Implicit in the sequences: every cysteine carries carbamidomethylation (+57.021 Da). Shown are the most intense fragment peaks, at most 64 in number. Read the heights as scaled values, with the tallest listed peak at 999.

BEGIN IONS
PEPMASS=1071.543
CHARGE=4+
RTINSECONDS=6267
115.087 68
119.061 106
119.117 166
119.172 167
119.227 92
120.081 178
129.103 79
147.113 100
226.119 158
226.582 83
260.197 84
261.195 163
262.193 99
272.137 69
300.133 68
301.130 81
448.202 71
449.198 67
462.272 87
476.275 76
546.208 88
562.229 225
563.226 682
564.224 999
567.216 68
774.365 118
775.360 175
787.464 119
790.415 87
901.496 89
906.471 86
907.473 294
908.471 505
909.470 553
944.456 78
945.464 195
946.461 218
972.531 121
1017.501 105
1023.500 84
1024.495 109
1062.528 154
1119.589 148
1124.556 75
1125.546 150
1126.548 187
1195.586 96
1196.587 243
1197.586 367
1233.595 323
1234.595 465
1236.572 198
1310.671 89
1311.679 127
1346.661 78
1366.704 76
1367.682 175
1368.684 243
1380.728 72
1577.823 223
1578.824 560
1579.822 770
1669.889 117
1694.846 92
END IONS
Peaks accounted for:
147.113 → y1+ +K
476.275 → y4+ +TVE
787.464 → y7+ +PTI
901.496 → y8+ +N
972.531 → y9+ +A
1119.589 → y10+ +F
1380.728 → y12+ +NF
272.137 → b2+ +R[+0.9840]N
945.464 → b16++
1233.595 → b21++
129.103 → y1-H2O+
301.130 → b5-H2O++
120.081 → Imm-F
Match: R[+0.9840]NDTMELTVTDIEKLEQVFSDPQVLNFFANPTITVEK, probability 65% / RN[+0.9840]DTMELTVTDIEKLEQVFSDPQVLNFFANPTITVEK, probability 15%
The fragments leave the site open.
Observed mass: 4282.143 Da

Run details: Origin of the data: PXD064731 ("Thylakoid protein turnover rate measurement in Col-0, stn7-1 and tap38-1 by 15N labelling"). The specimen is from Arabidopsis thaliana. Thylakoid proteins reduced (TCEP), alkylated (iodoacetamide), trypsin in-solution digest, C18 desalting; nano-LC (Ultimate 3000, PepMap C18) on Orbitrap Exploris 240 with a long acetonitrile gradient; 15N metabolic labelling for turnover. Sample details: strain: Col-0; genotype: wild type; treatment: 15N metabolic labelling. The protease here was trypsin. Fragmentation: HCD; instrument: Orbitrap Exploris 240.